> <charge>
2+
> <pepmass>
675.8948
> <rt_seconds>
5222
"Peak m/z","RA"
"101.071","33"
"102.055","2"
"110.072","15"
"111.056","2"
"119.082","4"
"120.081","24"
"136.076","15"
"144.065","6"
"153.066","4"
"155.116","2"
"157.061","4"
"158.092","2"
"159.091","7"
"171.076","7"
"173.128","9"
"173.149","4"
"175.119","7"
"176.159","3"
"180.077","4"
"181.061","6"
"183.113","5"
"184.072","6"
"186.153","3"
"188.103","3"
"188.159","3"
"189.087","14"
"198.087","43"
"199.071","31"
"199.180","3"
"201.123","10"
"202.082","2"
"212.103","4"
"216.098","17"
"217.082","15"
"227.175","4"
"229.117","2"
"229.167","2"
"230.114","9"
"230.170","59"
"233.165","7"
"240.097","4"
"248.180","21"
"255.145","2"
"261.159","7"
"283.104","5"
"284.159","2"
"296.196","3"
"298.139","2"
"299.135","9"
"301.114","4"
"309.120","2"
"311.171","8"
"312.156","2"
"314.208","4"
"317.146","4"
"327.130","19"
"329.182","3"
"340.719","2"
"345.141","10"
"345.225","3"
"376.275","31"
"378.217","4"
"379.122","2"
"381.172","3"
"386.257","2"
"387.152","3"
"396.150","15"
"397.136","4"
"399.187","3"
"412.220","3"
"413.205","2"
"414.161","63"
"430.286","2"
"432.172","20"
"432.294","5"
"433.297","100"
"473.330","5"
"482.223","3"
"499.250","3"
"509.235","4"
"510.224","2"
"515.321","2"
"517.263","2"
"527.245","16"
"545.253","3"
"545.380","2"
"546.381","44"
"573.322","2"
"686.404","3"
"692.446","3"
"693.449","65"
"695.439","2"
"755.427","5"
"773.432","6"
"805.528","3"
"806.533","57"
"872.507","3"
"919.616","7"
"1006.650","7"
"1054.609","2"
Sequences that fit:
1. DTQSIIFLGK(+229.16), 0.99
Elemental formula: C59[13C]4H104N13[15N]O18 | Calculated mass: 1349.7758 Da | Error: -0.5 ppm | Matched intensity: 74% | Cleavages seen: 8 of 9 | Observed mass: 1349.775 Da | Order not shown by the fragments: D1-T2
Peak identities: {"376.275": "y1", "433.297": "y2", "546.381": "y3", "693.449": "y4", "806.533": "y5", "919.616": "y6", "1006.650": "y7", "217.082": "b2", "345.141": "b3", "432.172": "b4", "545.253": "b5", "199.071": "b2-H2O", "327.130": "b3-H2O", "414.161": "b4-H2O", "527.245": "b5-H2O", "189.087": "a2", "317.146": "a3", "517.263": "a5", "173.128": "internal SI-CO", "183.113": "internal SI-H2O", "188.103": "internal QS-CO", "198.087": "internal QS-H2O", "199.180": "internal II-CO", "201.123": "internal SI", "212.103": "internal TQ-H2O", "216.098": "internal QS", "227.175": "internal II", "230.114": "internal TQ", "233.165": "internal IF-CO", "261.159": "internal IF", "296.196": "internal SII-H2O", "311.171": "internal QSI-H2O", "314.208": "internal SII", "329.182": "internal QSI", "101.071": "immonium Q", "120.081": "immonium F", "230.170": "tag ion"}

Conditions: Organism(s): Bos taurus. Sample conditions: material: serum. For digestion, trypsin was used. MS instrument: Q Exactive.